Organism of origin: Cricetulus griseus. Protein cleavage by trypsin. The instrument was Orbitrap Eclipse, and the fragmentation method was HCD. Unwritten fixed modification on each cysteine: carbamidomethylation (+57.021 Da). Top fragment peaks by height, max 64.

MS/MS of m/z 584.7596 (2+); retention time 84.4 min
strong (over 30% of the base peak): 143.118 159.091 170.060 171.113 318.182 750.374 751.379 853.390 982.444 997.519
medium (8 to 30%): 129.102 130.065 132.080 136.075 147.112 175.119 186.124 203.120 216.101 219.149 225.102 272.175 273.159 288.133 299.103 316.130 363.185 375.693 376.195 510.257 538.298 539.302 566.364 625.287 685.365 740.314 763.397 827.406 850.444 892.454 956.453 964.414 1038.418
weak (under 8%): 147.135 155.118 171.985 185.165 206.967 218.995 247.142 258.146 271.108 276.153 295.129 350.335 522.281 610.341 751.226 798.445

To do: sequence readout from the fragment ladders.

With a charge of 2+, the precursor at m/z 584.7596 amounts to 1167.505 Da as a neutral molecule.

From a start of water plus a proton (19.018), the y ions read from the C-terminal end:
y1 147.112: +128.094 = K
y2 276.153: +129.041 = E
y3 363.185: +87.032 = S
y4 510.257: +147.072 = F
y5 625.287: +115.030 = D
y6 740.314: +115.027 = D
y7 853.390: +113.076 = L/I
y8 982.444: +129.054 = E
What is left from the last y ion to MH+: 186.07 = W

Matched peptide: WELDDFSEK. Calculated mass: 1167.508 Da. Note that the steps do not separate L from I.

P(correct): 99%
Peaks accounted for:
ion	m/z
y1-H2O	129.102
y1	147.112
immonium W	159.091
y2-H2O	258.146
y2	276.153
a2	288.133
b2	316.130
y3	363.185
y4	510.257
y5	625.287
y6	740.314
y7	853.390
y8-H2O	964.414
y8	982.444